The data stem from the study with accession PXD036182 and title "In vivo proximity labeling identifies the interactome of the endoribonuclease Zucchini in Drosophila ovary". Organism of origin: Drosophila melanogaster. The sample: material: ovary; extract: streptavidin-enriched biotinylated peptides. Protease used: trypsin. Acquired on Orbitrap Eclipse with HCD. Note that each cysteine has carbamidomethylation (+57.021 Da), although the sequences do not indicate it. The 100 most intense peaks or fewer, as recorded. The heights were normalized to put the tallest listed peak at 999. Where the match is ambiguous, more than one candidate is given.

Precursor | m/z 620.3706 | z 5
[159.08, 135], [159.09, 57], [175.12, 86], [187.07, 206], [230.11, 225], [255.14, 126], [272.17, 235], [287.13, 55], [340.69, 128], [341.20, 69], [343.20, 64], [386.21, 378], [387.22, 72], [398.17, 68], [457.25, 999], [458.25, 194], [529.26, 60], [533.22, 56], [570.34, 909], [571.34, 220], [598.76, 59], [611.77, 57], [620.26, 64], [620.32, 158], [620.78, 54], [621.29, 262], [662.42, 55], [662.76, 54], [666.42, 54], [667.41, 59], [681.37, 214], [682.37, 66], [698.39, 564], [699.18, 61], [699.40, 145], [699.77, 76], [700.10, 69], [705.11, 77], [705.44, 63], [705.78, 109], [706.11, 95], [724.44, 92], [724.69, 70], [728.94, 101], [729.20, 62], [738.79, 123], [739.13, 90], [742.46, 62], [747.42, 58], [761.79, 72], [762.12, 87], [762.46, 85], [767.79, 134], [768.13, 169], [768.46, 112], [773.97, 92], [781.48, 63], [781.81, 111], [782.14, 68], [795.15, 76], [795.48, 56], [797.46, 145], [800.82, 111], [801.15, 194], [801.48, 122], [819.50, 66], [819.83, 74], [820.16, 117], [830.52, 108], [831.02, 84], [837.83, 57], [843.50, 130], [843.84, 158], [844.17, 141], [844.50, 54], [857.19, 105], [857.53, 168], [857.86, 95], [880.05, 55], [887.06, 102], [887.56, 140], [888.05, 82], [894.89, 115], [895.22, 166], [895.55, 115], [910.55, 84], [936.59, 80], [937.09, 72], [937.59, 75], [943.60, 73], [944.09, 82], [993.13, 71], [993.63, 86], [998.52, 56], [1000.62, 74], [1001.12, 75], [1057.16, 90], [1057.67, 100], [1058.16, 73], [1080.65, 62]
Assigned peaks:
| m/z | ion |
|---|---|
| 175.12 | y1 |
| 272.17 | y2 |
| 386.21 | y3 |
| 457.25 | y4 |
| 570.34 | y5 |
| 698.39 | y6 |
| 797.46 | y7 |
| 910.55 | y8 |
| 1080.65 | y10 |
| 781.81 | y21 3+ |
| 819.50 | y22 3+ |
| 857.19 | y23 3+ |
| 894.89 | y24 3+ |
| 187.07 | b2 |
| 529.26 | b5 |
| 767.79 | b21 3+ |
| 800.82 | b22 3+ |
| 843.50 | b23 3+ |
| 255.14 | y2-NH3 |
| 681.37 | y6-NH3 |
| 398.17 | b4-H2O |
| 159.08 | a2 |
| 230.11 | internal-TQ |
| 343.20 | internal-TQL |
| 387.22 | y3 isotope |
| 458.25 | y4 isotope |
| 571.34 | y5 isotope |
| 682.37 | y6-NH3 isotope |
| 699.40 | y6 isotope |
| 768.13 | b21 3+ isotope |
| 768.46 | b21 3+ 2nd isotope |
| 782.14 | y21 3+ isotope |
| 801.15 | b22 3+ isotope |
| 801.48 | b22 3+ 2nd isotope |
| 819.83 | y22 3+ isotope |
| 820.16 | y22 3+ 2nd isotope |
| 843.84 | b23 3+ isotope |
| 844.17 | b23 3+ 2nd isotope |
| 844.50 | b23 3+ 3rd isotope |
| 857.53 | y23 3+ isotope |
| 857.86 | y23 3+ 2nd isotope |
| 895.22 | y24 3+ isotope |
| 895.55 | y24 3+ 2nd isotope |
Hits:
* ADTQLLLLRLTKGEISKHGLLVQLANPR [99%]
PTMs: none; Theoretical neutral mass: 3096.8135 Da; Error: +1.0 ppm; Explained intensity: 63%; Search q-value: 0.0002; Protein: Protein cup (cup, Q9VMA3); Protein positions: 852-879; Precursor neutral mass: 3096.817 Da; Residues the ladder does not order: A1-D2, T3-Q4, L8-H18, G19-L20